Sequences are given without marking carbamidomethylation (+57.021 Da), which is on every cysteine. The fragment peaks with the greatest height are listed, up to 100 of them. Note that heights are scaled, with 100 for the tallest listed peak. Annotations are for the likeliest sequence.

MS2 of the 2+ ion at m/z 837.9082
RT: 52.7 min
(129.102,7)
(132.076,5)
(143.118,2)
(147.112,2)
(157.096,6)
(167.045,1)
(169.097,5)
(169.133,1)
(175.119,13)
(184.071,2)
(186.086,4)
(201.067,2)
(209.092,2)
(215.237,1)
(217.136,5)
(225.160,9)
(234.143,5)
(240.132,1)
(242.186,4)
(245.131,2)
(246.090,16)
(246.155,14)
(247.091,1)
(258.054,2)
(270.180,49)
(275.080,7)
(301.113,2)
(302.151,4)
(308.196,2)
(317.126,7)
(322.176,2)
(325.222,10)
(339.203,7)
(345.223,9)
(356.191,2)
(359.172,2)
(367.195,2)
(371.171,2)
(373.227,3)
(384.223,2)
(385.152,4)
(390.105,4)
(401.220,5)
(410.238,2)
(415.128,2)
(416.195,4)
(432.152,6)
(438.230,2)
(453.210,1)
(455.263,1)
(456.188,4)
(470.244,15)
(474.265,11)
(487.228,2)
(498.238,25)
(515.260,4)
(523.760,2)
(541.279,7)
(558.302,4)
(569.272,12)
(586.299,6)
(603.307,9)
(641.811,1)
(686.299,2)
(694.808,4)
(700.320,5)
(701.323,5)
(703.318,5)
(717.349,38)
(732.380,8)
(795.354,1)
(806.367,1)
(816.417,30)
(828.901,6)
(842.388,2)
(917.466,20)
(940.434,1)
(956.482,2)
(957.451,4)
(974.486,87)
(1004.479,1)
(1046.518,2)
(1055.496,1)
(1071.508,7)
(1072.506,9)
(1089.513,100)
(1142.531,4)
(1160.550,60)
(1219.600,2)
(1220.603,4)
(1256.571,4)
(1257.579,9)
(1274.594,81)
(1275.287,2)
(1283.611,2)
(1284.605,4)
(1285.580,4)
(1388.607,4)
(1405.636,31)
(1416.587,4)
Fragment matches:
- y1 +R, 175.119
- y2 +A, 246.155
- y3 +V, 345.223
- y4 +E, 474.265
- y5 +E, 603.307
- y6 +N, 717.349
- y7 +V, 816.417
- y8 +T, 917.466
- y9 +G, 974.486
- y10 +D, 1089.513
- y11 +A, 1160.550
- y12 +N, 1274.594
- y13 +M, 1405.636
- y13^2, 703.318
- b2 +VG, 157.096
- b3 +I, 270.180
- b4 +M, 401.220
- b5 +N, 515.260
- b6 +A, 586.299
- b7 +D, 701.323
- b11, 1072.506
- y6-17, 700.320
- y9-18, 956.482
- y9-17, 957.451
- y10-18, 1071.508
- y11-18, 1142.531
- y12-18, 1256.571
- y13-17, 1388.607
- y13-17^2, 694.808
- b5-17, 498.238
- b6-17, 569.272
- a2, 129.102
- a3, 242.186
- a4, 373.227
- a6, 558.302
- precursor-18^2, 828.901
- int. NA, 186.086
- int. IM-28, 217.136
- int. IM, 245.131
- int. MN, 246.090
- int. NAD, 301.113
- int. GIM, 302.151
- int. MNA, 317.126
- int. IMN, 359.172
- int. GIMN, 416.195
- int. MNAD, 432.152
Top candidate: VGIMNADGTVNEEVAR (0.99)
Molecular formula: C68H115N21O26S
Monoisotopic mass: 1673.8043 Da
Bond coverage: 14 of 15
Order not shown by the fragments: V1-G2

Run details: Organism(s): Nasonia vitripennis. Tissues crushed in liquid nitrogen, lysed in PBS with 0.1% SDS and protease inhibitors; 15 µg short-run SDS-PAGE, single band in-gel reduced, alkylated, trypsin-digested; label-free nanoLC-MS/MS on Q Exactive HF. Protease for the digest: trypsin. Note that the instrument was Q Exactive HF.